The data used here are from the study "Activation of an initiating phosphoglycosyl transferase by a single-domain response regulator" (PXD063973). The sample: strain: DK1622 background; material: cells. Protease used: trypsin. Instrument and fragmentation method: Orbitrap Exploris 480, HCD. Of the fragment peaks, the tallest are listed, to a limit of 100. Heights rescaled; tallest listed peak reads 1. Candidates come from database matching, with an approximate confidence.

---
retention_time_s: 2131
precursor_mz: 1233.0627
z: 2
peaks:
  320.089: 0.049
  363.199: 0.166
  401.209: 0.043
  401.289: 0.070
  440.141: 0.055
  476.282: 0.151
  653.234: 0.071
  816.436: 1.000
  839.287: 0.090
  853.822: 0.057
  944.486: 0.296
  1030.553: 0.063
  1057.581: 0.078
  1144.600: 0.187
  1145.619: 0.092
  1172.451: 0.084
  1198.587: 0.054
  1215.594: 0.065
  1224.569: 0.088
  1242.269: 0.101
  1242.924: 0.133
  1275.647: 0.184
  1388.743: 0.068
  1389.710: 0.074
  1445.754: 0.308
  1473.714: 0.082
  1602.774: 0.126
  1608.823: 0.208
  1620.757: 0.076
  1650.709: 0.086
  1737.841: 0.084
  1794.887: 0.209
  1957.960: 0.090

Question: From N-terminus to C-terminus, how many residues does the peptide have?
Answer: 22 residues in total.

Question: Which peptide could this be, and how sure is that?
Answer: GSDM(ox)TYGEYGLMSLQPGWITSR 99%

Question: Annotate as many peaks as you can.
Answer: 363.20: y3, 476.28: y4, 653.23: b6-H2O, 816.44: y7, 839.29: b8-H2O, 944.49: y8, 1057.58: y9, 1144.60: y10, 1172.45: b11-H2O, 1275.65: y11, 1388.74: y12, 1445.75: y13, 1608.82: y14, 1737.84: y15, 1794.89: y16, 1957.96: y17